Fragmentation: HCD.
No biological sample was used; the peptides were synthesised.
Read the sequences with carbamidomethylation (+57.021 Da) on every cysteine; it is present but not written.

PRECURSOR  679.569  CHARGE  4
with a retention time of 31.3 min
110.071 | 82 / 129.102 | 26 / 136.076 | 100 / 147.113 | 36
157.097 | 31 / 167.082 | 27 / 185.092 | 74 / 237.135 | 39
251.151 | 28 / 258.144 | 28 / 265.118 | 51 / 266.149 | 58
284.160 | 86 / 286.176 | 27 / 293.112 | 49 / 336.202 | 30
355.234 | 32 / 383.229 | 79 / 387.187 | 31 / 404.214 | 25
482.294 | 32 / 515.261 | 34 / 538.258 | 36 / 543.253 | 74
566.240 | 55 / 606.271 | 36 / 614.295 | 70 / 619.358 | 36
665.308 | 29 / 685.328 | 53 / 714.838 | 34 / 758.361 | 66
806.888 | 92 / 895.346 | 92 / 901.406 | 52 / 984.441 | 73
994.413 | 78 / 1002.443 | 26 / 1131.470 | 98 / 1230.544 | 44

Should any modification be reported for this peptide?
No modification to report.

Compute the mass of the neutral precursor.
Applying (m/z − 1.00728) × 4 yields 2714.247 Da.

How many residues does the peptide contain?
The peptide has 24 residues.

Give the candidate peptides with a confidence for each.
1. YELHAATDTTPSVVVHVCESDQEK 0.99

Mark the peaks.
110.071 [Imm-H] | 129.102 [y1-H2O] | 136.076 [Imm-Y] | 147.113 [y1] | 157.097 [int(PS-CO)] | 167.082 [int(PS-H2O)] | 185.092 [int(PS)] | 237.135 [int(VH)] | 251.151 [int(LH)] | 258.144 [y2-H2O] | 265.118 [a2] | 266.149 [int(PSV-H2O)] | 284.160 [int(PSV)] | 286.176 [int(SVV)] | 293.112 [b2] | 336.202 [int(VVH)] | 383.229 [int(PSVV)] | 387.187 [y3-NH3] | 404.214 [y3] | 482.294 [int(PSVVV)] | 515.261 [a4] | 538.258 [y14+++] | 543.253 [b4] | 566.240 [y9++] | 606.271 [y5] | 614.295 [b5] | 619.358 [int(PSVVVH)] | 665.308 [y11++] | 685.328 [b6] | 714.838 [y12++] | 758.361 [y13++] | 806.888 [y14++] | 895.346 [y7] | 901.406 [b8] | 984.441 [b9-H2O] | 994.413 [y8] | 1002.443 [b9] | 1131.470 [y9] | 1230.544 [y10]